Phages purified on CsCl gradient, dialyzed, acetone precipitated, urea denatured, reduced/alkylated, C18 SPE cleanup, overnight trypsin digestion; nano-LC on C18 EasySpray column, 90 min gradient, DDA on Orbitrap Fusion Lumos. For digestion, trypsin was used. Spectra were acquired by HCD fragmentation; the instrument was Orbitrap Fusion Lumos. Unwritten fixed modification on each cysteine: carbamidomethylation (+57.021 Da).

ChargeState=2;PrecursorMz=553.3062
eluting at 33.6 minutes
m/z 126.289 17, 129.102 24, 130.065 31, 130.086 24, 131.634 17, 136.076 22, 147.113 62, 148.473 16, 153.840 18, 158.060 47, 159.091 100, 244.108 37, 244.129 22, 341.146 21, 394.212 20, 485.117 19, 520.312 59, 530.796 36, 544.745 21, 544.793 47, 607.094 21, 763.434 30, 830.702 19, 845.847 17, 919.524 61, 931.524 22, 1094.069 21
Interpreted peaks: 129.102 [y1-18]; 130.086 [y1-17]; 136.076 [imm. Y]; 147.113 [y1]; 159.091 [imm. W]; 244.108 [b2]; 244.129 [DK internal]; 520.312 [y4]; 544.793 [p-17^2]; 763.434 [y6]; 919.524 [y8]
Interpretation: WGVDKPLYK (prob. 99%)
Formula: C54H80N12O13
Mass error: +1.0 ppm
Backbone bonds with an ion: 5 of 8
Stretches of unproven order: D4-K5, P6-Y8